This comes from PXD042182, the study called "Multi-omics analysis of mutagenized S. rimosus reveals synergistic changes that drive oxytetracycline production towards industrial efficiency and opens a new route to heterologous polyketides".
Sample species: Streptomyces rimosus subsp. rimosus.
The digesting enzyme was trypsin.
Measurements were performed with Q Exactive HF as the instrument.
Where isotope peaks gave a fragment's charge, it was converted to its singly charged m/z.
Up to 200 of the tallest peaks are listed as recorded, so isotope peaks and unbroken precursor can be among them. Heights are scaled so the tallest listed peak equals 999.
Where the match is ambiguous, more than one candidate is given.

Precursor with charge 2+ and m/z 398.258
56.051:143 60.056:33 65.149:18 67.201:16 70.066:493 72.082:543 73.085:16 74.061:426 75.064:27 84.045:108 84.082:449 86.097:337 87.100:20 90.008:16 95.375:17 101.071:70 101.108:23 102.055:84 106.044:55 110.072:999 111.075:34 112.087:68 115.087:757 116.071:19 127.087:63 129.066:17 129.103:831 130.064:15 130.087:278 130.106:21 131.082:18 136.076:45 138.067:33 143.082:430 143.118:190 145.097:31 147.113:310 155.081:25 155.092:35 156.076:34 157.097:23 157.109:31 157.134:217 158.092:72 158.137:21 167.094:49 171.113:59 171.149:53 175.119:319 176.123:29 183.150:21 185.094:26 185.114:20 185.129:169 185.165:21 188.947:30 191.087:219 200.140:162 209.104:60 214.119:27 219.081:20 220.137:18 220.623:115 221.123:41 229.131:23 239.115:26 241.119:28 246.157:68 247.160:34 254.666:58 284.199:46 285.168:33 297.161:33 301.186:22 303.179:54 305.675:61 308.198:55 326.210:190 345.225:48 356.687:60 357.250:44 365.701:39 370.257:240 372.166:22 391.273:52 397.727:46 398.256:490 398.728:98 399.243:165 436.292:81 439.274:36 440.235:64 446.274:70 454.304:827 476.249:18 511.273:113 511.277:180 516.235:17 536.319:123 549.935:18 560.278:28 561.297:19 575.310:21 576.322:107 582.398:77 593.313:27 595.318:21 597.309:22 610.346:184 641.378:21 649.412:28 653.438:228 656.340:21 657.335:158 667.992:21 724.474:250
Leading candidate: AAAKPPLK (0.99)
PTMs: none; Calculated mass: 794.5014 Da; Explained intensity: 45%; Protein: DNA topoisomerase 1 (topA, A0ABY3Z1Z7); Position in protein: 822-829; Protein's organism: Streptomyces rimosus
Peak labels: 70.066 = imm. P; 84.082 = imm. K-NH3; 86.097 = imm. L/I; 87.100 = imm. L/I isotope; 101.108 = imm. K; 115.087 = a2; 129.103 = y1-H2O; 130.087 = y1-NH3; 130.106 = y1-H2O isotope; 143.082 = b2; 147.113 = y1; 214.119 = b3; 220.137 = b5 2+; 308.198 = internal PPL; 357.250 = y3; 398.256 = p 2+; 436.292 = y4-H2O; 439.274 = b5; 454.304 = y4; 536.319 = b6; 582.398 = y5; 649.412 = b7; 653.438 = y6; 724.474 = y7